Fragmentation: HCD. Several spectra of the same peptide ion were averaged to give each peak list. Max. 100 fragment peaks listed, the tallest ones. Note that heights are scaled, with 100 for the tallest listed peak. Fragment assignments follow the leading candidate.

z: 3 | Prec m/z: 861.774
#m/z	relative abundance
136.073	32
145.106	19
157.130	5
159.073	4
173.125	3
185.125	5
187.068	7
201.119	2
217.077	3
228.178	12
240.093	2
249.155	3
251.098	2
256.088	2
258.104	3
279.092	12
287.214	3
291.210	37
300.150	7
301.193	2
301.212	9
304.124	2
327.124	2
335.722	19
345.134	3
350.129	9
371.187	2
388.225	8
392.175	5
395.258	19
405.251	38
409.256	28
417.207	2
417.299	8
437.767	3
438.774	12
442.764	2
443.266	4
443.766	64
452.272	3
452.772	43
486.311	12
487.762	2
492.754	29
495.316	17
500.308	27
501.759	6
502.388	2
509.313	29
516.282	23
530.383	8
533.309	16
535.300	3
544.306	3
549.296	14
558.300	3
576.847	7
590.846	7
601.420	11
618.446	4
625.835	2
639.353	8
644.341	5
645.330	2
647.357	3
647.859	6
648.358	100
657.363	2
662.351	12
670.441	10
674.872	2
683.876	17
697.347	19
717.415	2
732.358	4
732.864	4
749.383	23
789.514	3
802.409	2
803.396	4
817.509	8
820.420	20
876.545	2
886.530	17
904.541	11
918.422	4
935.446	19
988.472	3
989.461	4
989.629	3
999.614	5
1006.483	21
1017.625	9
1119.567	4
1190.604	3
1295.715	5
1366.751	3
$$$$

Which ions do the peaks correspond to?
136.07 [immonium Y], 145.11 [cleaved tag], 157.13 [LA-28 internal], 159.07 [AS internal], 173.13 [SL-28 internal], 185.13 [LA internal], 187.07 [DA internal], 201.12 [SL internal], 217.08 [SE internal], 240.09 [EQ-18 internal], 251.10 [YD-28 internal], 258.10 [EQ internal], 279.09 [YD internal], 291.21 [y1], 300.15 [DAL internal], 301.21 [b3(2+)], 327.12 [SEQ-18 internal], 335.72 [b4-98(2+)], 345.13 [SEQ internal], 350.13 [YDA internal], 371.19 [DALA internal], 388.23 [y2-17], 392.18 [LYD internal], 405.25 [y2], 409.26 [b5-98(2+)], 417.30 [b1], 452.77 [b6-98(2+)], 492.75 [b6-18(2+)], 501.76 [b6(2+)], 502.39 [a2], 509.31 [b7-98(2+)], 516.28 [y3-17], 530.38 [b2], 533.31 [y3], 549.30 [b7-18(2+)], 558.30 [b7(2+)], 590.85 [b8-98(2+)], 601.42 [b3], 644.34 [y4-18], 645.33 [y4-17], 648.36 [b9-98(2+)], 662.35 [y4], 670.44 [b4-98], 683.88 [b10-98(2+)], 697.35 [b9(2+)], 732.36 [y5-17], 732.86 [b10(2+)], 749.38 [y5], 802.41 [y6-18], 803.40 [y6-17], 817.51 [b5-98], 820.42 [y6], 904.54 [b6-98], 918.42 [y7-17], 935.45 [y7], 988.47 [y8-18], 989.46 [y8-17], 1006.48 [y8], 1017.63 [b7-98], 1119.57 [y9], 1190.60 [y10], 1295.72 [b9-98], 1366.75 [b10-98]

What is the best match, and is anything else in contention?
(itraq4)-K(itraq4)LAS(ph)FSLYDALADASEQNK(itraq4) [confident, 98%]

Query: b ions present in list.
b1, b2, b3, b6, b7, b9 and b10.

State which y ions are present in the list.
y1, y2, y3, y4, y5, y6, y7, y8, y9 and y10.

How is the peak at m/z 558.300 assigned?
At m/z 558.300 the ion is b7(2+), which denotes the first 7 residues (KLASFSL), charge 2+.